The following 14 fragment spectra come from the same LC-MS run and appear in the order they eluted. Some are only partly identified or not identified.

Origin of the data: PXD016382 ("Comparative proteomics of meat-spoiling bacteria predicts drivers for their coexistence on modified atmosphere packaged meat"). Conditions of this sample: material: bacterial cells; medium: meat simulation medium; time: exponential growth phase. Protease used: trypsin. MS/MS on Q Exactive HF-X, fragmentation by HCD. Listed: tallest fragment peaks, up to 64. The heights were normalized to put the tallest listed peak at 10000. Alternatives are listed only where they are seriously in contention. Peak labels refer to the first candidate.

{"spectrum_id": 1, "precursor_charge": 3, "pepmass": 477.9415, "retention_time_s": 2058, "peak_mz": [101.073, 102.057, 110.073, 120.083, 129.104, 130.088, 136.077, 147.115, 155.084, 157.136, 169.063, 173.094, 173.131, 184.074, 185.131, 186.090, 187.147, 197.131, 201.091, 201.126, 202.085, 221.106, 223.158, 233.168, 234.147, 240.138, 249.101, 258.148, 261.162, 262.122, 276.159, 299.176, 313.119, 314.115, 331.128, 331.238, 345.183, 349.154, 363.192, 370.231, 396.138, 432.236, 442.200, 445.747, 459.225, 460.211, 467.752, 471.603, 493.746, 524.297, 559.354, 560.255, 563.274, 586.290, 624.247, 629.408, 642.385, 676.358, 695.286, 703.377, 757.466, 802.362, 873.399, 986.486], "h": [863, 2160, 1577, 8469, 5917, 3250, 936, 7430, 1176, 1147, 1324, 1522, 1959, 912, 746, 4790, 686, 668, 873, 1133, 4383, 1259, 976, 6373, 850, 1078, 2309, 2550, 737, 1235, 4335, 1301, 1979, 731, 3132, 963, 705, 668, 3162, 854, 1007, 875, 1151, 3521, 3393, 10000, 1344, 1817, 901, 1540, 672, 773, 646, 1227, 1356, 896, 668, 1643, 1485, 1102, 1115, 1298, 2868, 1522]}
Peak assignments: 101.073 = a1 | 130.088 = y1-NH3 | 147.115 = y1 | 201.126 = y2-NH3 | 459.225 = y9-NH3^2 | 467.752 = y9^2 | 471.603 = prec-H2O^3 | 524.297 = y10^2 | 563.274 = y5
Sequences that fit:
1. QAALLATAKEESAK selected as M+1, outside chance

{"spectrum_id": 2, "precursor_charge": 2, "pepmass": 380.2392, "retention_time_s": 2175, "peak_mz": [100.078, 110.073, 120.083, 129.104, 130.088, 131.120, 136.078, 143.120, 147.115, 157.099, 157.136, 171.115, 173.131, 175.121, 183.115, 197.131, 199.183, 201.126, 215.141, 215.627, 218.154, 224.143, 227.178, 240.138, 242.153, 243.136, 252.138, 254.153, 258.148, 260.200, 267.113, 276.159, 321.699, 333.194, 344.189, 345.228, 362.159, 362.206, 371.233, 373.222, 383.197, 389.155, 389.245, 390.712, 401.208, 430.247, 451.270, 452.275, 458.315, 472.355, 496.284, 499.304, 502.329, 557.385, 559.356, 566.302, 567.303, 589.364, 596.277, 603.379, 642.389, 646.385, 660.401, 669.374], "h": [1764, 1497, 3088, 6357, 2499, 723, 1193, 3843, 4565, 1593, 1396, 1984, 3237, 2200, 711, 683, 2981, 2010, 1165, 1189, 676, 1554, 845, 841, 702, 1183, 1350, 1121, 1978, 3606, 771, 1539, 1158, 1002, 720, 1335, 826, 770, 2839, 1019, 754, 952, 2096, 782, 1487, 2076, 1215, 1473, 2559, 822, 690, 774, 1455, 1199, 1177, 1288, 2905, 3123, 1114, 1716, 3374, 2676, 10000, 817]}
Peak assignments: 175.121 = y1 | 345.228 = y3 | 458.315 = y4 | 557.385 = y5 | 567.303 = b6-NH3
Sequences that fit:
1. NSVLLGR selected as M+1, uncertain
2. VGTIEIK, outside chance
Another sequence also explains some of the peaks.

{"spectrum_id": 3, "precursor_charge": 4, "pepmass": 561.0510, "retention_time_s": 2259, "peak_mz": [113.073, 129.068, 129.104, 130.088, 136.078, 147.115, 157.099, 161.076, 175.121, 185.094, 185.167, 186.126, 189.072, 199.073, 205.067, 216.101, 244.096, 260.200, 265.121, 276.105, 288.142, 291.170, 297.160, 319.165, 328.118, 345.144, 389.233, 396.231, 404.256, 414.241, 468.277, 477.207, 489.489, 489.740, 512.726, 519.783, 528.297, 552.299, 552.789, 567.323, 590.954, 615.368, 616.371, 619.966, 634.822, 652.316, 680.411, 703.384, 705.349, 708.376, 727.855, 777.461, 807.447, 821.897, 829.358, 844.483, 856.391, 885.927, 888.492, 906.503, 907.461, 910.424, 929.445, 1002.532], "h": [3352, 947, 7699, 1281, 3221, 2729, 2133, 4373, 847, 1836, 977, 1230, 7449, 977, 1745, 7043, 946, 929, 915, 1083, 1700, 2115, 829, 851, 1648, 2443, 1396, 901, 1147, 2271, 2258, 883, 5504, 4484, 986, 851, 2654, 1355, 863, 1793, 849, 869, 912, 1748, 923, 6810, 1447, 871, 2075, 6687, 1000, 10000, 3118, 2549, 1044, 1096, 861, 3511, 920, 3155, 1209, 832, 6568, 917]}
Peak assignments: none
Sequences that fit: no reliable match

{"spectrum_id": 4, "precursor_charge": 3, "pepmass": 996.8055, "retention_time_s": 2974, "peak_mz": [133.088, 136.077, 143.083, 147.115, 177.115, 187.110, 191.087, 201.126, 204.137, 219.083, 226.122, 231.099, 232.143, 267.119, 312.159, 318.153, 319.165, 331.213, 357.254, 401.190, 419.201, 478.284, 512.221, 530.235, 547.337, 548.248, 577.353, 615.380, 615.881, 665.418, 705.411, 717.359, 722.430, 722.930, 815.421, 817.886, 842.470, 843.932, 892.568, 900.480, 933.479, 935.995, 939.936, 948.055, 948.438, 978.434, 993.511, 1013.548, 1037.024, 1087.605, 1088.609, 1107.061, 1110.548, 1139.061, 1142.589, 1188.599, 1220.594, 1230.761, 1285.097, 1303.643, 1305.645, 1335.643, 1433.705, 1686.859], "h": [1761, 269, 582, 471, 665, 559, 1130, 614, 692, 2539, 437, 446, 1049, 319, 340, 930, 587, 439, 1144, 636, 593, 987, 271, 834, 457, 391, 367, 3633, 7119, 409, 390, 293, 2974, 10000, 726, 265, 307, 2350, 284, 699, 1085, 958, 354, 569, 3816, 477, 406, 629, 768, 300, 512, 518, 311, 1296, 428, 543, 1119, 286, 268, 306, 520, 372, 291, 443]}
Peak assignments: 136.077 = immonium Y | 191.087 = a2 | 219.083 = b2 | 232.143 = y2 | 318.153 = b3 | 331.213 = y3 | 401.190 = b4-H2O | 419.201 = b4 | 478.284 = y4 | 530.235 = b5-H2O | 548.248 = b5 | 577.353 = y5 | 705.411 = y6 | 717.359 = y12^2 | 815.421 = y14^2 | 842.470 = y7 | 843.932 = y15^2 | 900.480 = y16^2 | 935.995 = y17^2 | 993.511 = y18^2 | 1013.548 = y9 | 1037.024 = y19^2 | 1107.061 = y21-CH4SO^2 | 1110.548 = y20^2 | 1139.061 = y21^2 | 1142.589 = y10 | 1220.594 = y22^2 | 1285.097 = y23^2 | 1303.643 = y24-CH4SO^2 | 1305.645 = y11 | 1335.643 = y24^2 | 1433.705 = y12 | 1686.859 = y15
Sequences that fit:
1. SMVTEYGM(ox)SDALGPVQYEGNHQVFVGR selected as M+1, secure

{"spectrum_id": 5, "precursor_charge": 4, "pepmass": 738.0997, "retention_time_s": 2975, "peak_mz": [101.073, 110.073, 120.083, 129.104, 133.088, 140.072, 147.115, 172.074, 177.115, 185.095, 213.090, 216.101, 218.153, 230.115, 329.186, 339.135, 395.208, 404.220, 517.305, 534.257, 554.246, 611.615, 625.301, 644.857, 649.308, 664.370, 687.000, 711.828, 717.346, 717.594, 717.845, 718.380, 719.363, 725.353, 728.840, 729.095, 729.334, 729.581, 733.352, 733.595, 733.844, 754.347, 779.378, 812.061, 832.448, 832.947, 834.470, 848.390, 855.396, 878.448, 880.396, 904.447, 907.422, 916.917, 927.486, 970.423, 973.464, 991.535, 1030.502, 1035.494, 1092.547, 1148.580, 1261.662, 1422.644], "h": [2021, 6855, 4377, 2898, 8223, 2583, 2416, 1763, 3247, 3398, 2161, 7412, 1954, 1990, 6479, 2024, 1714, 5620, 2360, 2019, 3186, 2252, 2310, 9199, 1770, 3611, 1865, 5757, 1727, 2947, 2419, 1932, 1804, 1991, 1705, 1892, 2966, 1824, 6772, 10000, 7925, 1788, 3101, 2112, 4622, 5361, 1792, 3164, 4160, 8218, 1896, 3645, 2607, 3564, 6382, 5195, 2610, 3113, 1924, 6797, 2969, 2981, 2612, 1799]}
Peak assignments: 101.073 = a1 | 110.073 = immonium H | 120.083 = immonium F | 213.090 = b2-NH3 | 230.115 = b2 | 395.208 = y3 | 554.246 = y9^2 | 611.615 = y15^3 | 625.301 = y5 | 649.308 = y16^3 | 687.000 = y17^3 | 711.828 = y12^2 | 754.347 = y6 | 848.390 = y14^2 | 855.396 = y7 | 916.917 = y15^2 | 970.423 = y8 | 973.464 = y16^2 | 1422.644 = y12
Sequences that fit:
1. QTGNEN(deam)MIILHC(cam)LPAFHDTETEYGR selected as M+2, uncertain
2. QTGN(deam)ENMIILHC(cam)LPAFHDTETEYGR selected as M+2, outside chance
3. Q(deam)TGNENMIILHC(cam)LPAFHDTETEYGR selected as M+2, outside chance

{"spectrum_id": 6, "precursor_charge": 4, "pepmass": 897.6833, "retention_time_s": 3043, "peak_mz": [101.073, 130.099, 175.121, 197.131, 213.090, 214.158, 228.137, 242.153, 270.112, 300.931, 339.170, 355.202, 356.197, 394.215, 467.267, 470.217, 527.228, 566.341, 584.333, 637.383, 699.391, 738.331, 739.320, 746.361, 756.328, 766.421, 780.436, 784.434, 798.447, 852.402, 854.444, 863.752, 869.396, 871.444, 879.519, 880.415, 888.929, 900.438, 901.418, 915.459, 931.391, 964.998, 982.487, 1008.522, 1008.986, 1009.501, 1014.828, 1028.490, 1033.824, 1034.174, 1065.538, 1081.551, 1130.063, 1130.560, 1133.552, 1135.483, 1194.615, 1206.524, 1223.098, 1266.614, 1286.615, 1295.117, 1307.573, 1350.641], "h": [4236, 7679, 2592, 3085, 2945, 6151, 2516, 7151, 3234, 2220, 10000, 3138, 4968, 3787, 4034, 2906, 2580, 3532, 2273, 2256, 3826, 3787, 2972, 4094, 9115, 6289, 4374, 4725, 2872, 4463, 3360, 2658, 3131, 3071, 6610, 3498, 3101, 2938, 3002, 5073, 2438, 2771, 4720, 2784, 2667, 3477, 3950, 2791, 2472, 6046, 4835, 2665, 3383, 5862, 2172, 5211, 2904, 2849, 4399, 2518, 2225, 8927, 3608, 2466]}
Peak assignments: 101.073 = a1 | 175.121 = y1 | 213.090 = internal PD | 214.158 = a2 | 228.137 = internal LN | 242.153 = b2 | 270.112 = internal GPD | 339.170 = b3-NH3 | 356.197 = b3 | 470.217 = b4-NH3 | 527.228 = b5-NH3 | 699.391 = y5 | 738.331 = b7-H2O | 739.320 = b7-NH3 | 852.402 = b8-NH3 | 863.752 = y23^3 | 871.444 = y7 | 915.459 = y15^2 | 964.998 = y16^2 | 982.487 = y26^3 | 1008.522 = y17^2 | 1014.828 = y27^3 | 1033.824 = y28^3 | 1065.538 = y18^2 | 1130.063 = y19^2 | 1130.560 = y19^2 13C | 1223.098 = y21^2 | 1266.614 = y22^2 | 1286.615 = y23-NH3^2 | 1295.117 = y23^2 | 1350.641 = y24-NH3^2
Sequences that fit:
1. QLNMGPDIQGSGEENSVTELEKDDKGDFYTIR selected as M+2, favoured
2. QLNMGPDIQ(deam)GSGEENSVTELEKDDKGDFYTIR selected as M+1, outside chance
A deamidated peptide is hard to tell from a heavier isotope of the unmodified one.

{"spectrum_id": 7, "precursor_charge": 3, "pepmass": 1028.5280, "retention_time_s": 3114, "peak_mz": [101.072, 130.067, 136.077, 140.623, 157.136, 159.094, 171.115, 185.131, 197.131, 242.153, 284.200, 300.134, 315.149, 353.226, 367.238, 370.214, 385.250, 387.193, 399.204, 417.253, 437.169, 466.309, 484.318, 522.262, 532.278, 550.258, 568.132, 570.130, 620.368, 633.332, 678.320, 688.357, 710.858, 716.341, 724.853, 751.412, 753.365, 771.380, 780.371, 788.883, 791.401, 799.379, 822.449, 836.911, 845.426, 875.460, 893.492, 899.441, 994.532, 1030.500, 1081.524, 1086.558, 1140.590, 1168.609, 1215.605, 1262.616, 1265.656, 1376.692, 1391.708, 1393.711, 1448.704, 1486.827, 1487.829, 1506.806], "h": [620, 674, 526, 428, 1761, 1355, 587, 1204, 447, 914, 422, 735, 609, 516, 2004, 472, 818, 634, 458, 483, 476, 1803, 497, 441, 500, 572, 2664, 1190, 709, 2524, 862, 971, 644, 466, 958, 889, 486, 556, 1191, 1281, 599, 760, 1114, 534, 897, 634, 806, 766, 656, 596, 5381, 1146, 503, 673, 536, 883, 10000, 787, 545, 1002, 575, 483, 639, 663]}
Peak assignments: 101.072 = immonium Q | 136.077 = immonium Y | 157.136 = a2 | 159.094 = immonium W | 185.131 = b2 | 242.153 = internal QL | 315.149 = internal WQ | 370.214 = internal QLQ | 387.193 = b4 | 522.262 = a5 | 532.278 = y11-H2O^2 | 550.258 = b5 | 620.368 = y6 | 633.332 = y13^2 | 678.320 = b6 | 688.357 = y14-H2O^2 | 716.341 = b12-NH3^2 | 724.853 = b12^2 | 751.412 = y7 | 780.371 = b13-NH3^2 | 788.883 = b13^2 | 791.401 = b7 | 822.449 = y8 | 836.911 = b14-NH3^2 | 845.426 = b14^2 | 893.492 = y9 | 994.532 = y10 | 1168.609 = y12 | 1262.616 = b11 | 1265.656 = y13 | 1376.692 = y14-NH3 | 1393.711 = y14 | 1448.704 = b12 | 1506.806 = y15
Sequences that fit:
1. AISDYQLDKNNWQLQPSSTAAMTSTLAK selected as M+1, secure

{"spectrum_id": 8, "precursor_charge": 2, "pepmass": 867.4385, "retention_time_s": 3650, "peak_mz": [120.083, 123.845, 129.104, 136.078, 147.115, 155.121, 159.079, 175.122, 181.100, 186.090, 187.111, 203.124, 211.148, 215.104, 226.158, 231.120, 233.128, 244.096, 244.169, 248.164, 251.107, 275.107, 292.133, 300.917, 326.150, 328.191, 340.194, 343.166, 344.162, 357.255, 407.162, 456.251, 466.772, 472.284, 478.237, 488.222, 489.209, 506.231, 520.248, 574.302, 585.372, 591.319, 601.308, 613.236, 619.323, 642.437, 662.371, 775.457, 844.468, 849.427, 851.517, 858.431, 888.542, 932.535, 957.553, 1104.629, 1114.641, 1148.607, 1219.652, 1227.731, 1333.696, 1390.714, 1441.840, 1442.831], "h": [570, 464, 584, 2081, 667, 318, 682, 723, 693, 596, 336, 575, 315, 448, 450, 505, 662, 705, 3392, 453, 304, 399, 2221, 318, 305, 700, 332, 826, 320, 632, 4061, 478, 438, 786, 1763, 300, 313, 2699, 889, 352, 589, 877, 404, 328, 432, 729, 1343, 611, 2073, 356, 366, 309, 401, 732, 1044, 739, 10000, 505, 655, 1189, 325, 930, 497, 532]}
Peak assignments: 120.083 = immonium F | 129.104 = y1-H2O | 147.115 = y1 | 159.079 = b2 | 226.158 = y2-H2O | 244.169 = y2 | 326.150 = b4-H2O | 344.162 = b4 | 357.255 = y3 | 472.284 = y4 | 488.222 = internal GW(ox)ID | 585.372 = y5 | 613.236 = b7-NH3 | 844.468 = y7 | 858.431 = prec-H2O^2 | 957.553 = y8 | 1104.629 = y9 | 1219.652 = y10 | 1333.696 = y11 | 1390.714 = y12
Sequences that fit:
1. GTGQGNDFLGW(ox)IDLPK, favoured

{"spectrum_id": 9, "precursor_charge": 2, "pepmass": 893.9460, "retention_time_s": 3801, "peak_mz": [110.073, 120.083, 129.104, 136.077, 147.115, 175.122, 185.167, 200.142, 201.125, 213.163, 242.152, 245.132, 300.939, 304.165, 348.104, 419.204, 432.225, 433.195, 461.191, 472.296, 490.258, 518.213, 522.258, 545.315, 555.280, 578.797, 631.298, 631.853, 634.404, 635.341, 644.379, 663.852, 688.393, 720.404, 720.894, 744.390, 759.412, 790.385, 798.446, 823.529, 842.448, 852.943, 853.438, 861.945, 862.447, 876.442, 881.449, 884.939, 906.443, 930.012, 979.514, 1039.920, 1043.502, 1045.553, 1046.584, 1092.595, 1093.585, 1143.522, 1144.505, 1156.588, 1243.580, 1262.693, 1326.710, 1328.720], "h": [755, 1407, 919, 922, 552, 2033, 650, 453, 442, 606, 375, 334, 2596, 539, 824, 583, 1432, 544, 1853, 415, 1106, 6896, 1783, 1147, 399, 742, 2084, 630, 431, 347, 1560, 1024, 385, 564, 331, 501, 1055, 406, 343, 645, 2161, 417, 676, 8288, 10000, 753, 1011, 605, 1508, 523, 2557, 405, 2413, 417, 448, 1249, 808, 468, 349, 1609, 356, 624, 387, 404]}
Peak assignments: 110.073 = immonium H | 120.083 = immonium F | 175.122 = y1 | 185.167 = internal VI-CO | 213.163 = internal VI | 242.152 = internal IQ | 304.165 = y2 | 348.104 = b3 | 432.225 = y3 | 433.195 = a4 | 461.191 = b4 | 490.258 = y8-CH4SO^2 | 518.213 = b5 | 522.258 = y8^2 | 545.315 = y4 | 578.797 = y9^2 | 631.298 = b6 | 631.853 = y11-CH4SO^2 | 635.341 = y10^2 | 644.379 = y5 | 663.852 = y11^2 | 688.393 = y12-CH4SO^2 | 720.404 = y12^2 | 744.390 = b7 | 759.412 = y6 | 842.448 = y7-CH4SO | 861.945 = prec-CH4SO^2 | 862.447 = prec-CH4SO^2 13C | 881.449 = b8 | 884.939 = prec-H2O^2 | 906.443 = y7 | 1043.502 = y8 | 1092.595 = y9-CH4SO | 1143.522 = b10 | 1156.588 = y9 | 1262.693 = y11-CH4SO | 1326.710 = y11
Sequences that fit:
1. C(pyrocam)GFLGLLHM(ox)DVIQER, favoured

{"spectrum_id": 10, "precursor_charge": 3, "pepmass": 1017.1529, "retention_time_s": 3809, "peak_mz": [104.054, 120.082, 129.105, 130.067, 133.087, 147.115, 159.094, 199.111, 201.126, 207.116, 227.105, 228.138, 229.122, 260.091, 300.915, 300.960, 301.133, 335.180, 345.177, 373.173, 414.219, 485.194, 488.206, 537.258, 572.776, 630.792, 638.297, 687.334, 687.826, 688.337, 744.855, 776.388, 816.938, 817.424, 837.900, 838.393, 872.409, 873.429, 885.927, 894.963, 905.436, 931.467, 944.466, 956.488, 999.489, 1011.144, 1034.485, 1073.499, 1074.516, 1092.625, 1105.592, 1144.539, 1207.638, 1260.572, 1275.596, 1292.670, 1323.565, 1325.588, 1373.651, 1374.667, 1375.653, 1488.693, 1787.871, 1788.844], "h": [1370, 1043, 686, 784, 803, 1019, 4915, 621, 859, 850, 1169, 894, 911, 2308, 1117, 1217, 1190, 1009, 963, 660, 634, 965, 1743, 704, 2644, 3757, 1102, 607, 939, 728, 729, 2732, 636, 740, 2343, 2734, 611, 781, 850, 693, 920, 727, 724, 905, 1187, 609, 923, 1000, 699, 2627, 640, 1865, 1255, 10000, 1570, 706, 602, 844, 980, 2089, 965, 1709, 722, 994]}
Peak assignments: 104.054 = immonium M | 129.105 = y1-H2O | 147.115 = y1 | 159.094 = immonium W | 199.111 = internal PE-CO | 201.126 = a2 | 227.105 = internal PE | 229.122 = b2 | 301.133 = internal NW | 335.180 = y3 | 414.219 = internal NWL | 485.194 = internal PEEE | 537.258 = b9^2 | 572.776 = b10^2 | 630.792 = y11^2 | 638.297 = b11^2 | 687.334 = y12^2 | 687.826 = b12^2 | 744.855 = b13^2 | 776.388 = y7 | 837.900 = b14^2 | 873.429 = b7 | 885.927 = b15-NH3^2 | 905.436 = y8 | 944.466 = b8 | 1034.485 = y9 | 1073.499 = b9 | 1144.539 = b10 | 1260.572 = y11 | 1275.596 = b11 | 1373.651 = y12 | 1374.667 = b12 | 1488.693 = b13 | 1787.871 = b15
Sequences that fit:
1. VEMDREIAEAMVNWLPEEEPSWAGMK selected as M+2, secure

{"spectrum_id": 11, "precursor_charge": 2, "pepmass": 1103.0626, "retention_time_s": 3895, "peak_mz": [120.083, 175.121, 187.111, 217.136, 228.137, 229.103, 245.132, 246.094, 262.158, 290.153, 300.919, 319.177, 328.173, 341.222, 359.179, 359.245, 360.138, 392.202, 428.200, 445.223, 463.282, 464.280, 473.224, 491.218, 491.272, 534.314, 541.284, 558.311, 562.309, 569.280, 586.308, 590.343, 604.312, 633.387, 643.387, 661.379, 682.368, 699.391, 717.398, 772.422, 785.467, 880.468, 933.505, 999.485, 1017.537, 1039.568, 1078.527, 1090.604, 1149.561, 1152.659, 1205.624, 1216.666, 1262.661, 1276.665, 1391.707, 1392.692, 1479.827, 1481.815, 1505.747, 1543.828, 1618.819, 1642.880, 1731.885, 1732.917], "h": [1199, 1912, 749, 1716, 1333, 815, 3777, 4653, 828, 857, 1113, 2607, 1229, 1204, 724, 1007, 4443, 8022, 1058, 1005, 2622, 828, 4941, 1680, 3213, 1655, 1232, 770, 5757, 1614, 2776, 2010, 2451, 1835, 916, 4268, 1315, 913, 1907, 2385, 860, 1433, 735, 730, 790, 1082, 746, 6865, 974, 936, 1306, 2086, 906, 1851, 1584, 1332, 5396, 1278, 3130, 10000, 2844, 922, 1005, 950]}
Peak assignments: 175.121 = y1 | 246.094 = b2 | 319.177 = y3 | 341.222 = internal NLL | 359.179 = internal MNL | 360.138 = b3 | 473.224 = b4 | 491.218 = y5 | 558.311 = a5 | 569.280 = b5-NH3 | 586.308 = b5 | 604.312 = y6 | 682.368 = b6-NH3 | 699.391 = b6 | 717.398 = y7 | 880.468 = y8 | 999.485 = b9 | 1090.604 = y10 | 1205.624 = y11 | 1276.665 = y12 | 1391.707 = y13 | 1505.747 = y14 | 1618.819 = y15 | 1731.885 = y16
Sequences that fit:
1. NMNLLLNDADPIYLLGDSGR selected as M+1, probable

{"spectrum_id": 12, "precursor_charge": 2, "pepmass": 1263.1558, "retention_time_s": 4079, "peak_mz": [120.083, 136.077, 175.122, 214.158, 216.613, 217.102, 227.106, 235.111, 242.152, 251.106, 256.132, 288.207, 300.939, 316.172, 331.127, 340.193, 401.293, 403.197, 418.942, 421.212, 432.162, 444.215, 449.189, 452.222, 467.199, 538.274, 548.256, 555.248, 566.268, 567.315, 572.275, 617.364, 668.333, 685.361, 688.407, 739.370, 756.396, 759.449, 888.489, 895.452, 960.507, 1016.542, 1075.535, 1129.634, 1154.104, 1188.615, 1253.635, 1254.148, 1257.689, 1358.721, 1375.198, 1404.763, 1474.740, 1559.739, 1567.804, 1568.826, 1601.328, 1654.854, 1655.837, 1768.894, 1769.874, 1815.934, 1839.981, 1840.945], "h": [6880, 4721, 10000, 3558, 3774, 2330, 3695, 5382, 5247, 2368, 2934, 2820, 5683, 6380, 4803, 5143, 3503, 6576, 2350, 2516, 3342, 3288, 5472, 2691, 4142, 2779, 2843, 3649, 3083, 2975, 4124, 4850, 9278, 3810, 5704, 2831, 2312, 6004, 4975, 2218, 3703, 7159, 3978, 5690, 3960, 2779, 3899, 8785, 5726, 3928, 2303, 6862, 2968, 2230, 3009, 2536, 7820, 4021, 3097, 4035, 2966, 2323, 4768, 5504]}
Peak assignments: 120.083 = immonium F | 136.077 = immonium Y | 175.122 = y1 | 214.158 = a2 | 242.152 = b2 | 251.106 = internal SY | 288.207 = y2 | 331.127 = internal SEN | 401.293 = y3 | 444.215 = internal ISEN | 555.248 = b5-NH3 | 572.275 = b5 | 617.364 = y5 | 668.333 = b6-NH3 | 685.361 = b6 | 688.407 = y6 | 739.370 = b7-NH3 | 756.396 = b7 | 759.449 = y7 | 888.489 = y8 | 1016.542 = y9 | 1129.634 = y10 | 1253.635 = prec-H2O^2 | 1254.148 = prec-NH3^2 | 1257.689 = y11 | 1404.763 = y12 | 1567.804 = y13 | 1654.854 = y14 | 1768.894 = y15
Sequences that fit:
1. QISENIANSYFQLQEAASEILR selected as M+1, favoured
2. QISENIAN(deam)SYFQLQEAASEILR, outside chance
A deamidated peptide is hard to tell from a heavier isotope of the unmodified one.

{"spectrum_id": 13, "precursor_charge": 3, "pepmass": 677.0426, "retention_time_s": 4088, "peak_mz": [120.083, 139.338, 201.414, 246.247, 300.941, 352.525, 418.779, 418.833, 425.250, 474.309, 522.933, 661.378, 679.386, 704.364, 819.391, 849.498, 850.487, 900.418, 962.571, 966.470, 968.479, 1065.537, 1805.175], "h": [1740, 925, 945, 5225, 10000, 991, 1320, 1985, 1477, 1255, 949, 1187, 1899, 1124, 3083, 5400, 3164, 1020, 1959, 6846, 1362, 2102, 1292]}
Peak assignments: 120.083 = immonium F | 425.250 = b8^2 | 474.309 = y4 | 661.378 = b6-H2O | 679.386 = b6 | 704.364 = y6 | 819.391 = y7 | 849.498 = b8 | 962.571 = b9 | 966.470 = y8 | 1065.537 = y9
Sequences that fit:
1. HLSIDLLGIVFDDDSVIR selected as M+2, probable

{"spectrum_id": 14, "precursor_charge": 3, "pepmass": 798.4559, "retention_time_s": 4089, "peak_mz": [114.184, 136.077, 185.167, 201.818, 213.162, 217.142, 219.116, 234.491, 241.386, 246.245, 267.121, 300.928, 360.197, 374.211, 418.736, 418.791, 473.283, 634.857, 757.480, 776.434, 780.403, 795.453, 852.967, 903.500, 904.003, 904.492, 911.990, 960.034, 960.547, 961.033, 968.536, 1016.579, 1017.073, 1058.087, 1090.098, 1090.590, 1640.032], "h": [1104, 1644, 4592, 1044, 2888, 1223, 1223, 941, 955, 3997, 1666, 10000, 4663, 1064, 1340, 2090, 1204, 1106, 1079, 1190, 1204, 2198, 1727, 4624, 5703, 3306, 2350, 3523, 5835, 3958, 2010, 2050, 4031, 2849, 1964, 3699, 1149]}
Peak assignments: 185.167 = a2 | 213.162 = b2 | 360.197 = b3 | 374.211 = internal M(ox)LL | 473.283 = b4 | 795.453 = y14^2 | 852.967 = y15^2 | 903.500 = y16^2 | 904.003 = y16^2 13C | 960.034 = y17^2 | 1016.579 = y18^2 | 1017.073 = y18^2 13C | 1090.098 = y19^2 | 1090.590 = y19^2 13C
Sequences that fit:
1. LVM(ox)LLTDASAIRDVLLFPTMR selected as M+2, probable